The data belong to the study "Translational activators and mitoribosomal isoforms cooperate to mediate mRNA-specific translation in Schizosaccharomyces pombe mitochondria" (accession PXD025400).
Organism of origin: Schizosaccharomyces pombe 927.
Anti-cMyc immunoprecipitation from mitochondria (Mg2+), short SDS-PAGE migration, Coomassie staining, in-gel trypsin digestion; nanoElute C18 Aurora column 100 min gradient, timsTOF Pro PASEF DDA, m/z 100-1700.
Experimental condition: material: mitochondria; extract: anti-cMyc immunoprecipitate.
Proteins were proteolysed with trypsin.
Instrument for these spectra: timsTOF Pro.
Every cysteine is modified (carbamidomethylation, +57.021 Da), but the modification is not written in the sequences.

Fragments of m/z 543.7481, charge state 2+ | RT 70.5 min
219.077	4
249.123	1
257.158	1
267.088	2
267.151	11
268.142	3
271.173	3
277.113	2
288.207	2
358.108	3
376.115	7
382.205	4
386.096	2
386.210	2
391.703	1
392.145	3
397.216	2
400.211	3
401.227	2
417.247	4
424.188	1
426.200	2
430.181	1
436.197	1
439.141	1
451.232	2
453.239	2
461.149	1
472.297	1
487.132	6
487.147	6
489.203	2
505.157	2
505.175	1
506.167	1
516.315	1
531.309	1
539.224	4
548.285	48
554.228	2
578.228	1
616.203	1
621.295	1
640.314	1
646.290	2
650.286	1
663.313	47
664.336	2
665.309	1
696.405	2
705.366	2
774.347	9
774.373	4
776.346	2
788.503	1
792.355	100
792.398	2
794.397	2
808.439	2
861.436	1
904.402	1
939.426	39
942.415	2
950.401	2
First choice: FFEDMELR
Estimated confidence: secure, 99%
Modified residues: none
Chemical formula: C49H71N11O15S
Matched intensity: 76%
Measured neutral mass: 1085.482 Da
Residues the ladder does not order: L7-R8
Identified fragments:
219.077	4 n/a
249.123	1 n/a
257.158	1 n/a
267.088	2 n/a
267.151	11 a2
268.142	3 n/a
271.173	3 y2-17
277.113	2 n/a
288.207	2 y2
358.108	3 EDM-18 internal
376.115	7 EDM internal
382.205	4 n/a
386.096	2 n/a
386.210	2 n/a
391.703	1 n/a
392.145	3 FED internal
397.216	2 n/a
400.211	3 y3-17
401.227	2 n/a
417.247	4 y3
424.188	1 b3
426.200	2 n/a
430.181	1 n/a
436.197	1 n/a
439.141	1 n/a
451.232	2 n/a
453.239	2 n/a
461.149	1 n/a
472.297	1 n/a
487.132	6 n/a
487.147	6 n/a
489.203	2 DMEL internal
505.157	2 n/a
505.175	1 n/a
506.167	1 n/a
516.315	1 n/a
531.309	1 n/a
539.224	4 b4
548.285	48 y4
554.228	2 n/a
578.228	1 n/a
616.203	1 n/a
621.295	1 n/a
640.314	1 n/a
646.290	2 y5-17
650.286	1 n/a
663.313	47 y5
664.336	2 n/a
665.309	1 n/a
696.405	2 n/a
705.366	2 n/a
774.347	9 y6-18
774.373	4 n/a
776.346	2 n/a
788.503	1 n/a
792.355	100 y6
792.398	2 n/a
794.397	2 n/a
808.439	2 n/a
861.436	1 n/a
904.402	1 n/a
939.426	39 y7
942.415	2 n/a
950.401	2 n/a